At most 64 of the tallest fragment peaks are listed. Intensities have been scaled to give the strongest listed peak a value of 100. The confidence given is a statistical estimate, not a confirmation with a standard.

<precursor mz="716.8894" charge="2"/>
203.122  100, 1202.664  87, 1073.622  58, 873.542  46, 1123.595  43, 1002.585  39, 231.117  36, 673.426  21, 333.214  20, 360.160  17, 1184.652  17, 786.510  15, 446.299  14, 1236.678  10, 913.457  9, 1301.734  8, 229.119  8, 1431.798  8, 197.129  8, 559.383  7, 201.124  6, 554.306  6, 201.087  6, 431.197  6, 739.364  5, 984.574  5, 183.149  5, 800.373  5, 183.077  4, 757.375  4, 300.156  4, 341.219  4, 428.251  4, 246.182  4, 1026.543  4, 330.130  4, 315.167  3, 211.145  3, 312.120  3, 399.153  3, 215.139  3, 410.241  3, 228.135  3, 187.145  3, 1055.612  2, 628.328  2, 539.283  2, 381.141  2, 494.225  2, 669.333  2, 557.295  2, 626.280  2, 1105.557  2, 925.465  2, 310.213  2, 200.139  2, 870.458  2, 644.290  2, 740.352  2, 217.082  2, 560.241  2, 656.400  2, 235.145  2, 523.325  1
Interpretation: MVEAESLNLLSVK
Probability correct: 0.99
Elemental formula: C62H109N15O21S | Monoisotopic mass: 1431.7643 Da | From protein: Transcription elongation factor SPT6 (SPT6, P23615) | Position in protein: 644-656 | Protein's organism: Saccharomyces cerevisiae | Precursor neutral mass: 1431.764 Da | Residues whose order the peaks leave open: V12-K13
Fragment matches: y2 (246.182), y3 (333.214), y4 (446.299), y5 (559.383), y6 (673.426), y7 (786.510), y8 (873.542), y9 (1002.585), y10 (1073.622), y11 (1202.664), y12 (1301.734), b2 (231.117), b3 (360.160), b4 (431.197), b5 (560.241), y6-NH3 (656.400), y9-H2O (984.574), y10-H2O (1055.612), y11-H2O (1184.652), a2 (203.122), internal-EA-H2O (183.077), internal-LN-CO (200.139), internal-EA (201.087), internal-SL (201.124), internal-ES (217.082), internal-LN (228.135), internal-VE (229.119), internal-VEA (300.156), internal-EAE-H2O (312.120), internal-SLN (315.167), internal-EAE (330.130), internal-LNL (341.219), internal-SLNL (428.251)

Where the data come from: Organism(s): Saccharomyces cerevisiae. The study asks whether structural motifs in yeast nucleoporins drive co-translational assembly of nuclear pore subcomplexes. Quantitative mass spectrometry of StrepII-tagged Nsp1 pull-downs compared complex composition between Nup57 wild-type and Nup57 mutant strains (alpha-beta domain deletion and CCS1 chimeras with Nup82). Conditions of this sample: material: affinity pull-down eluate. Proteolytic enzyme: trypsin. Acquired on Orbitrap Fusion Lumos. Note that fragments of known charge are reported as if singly charged.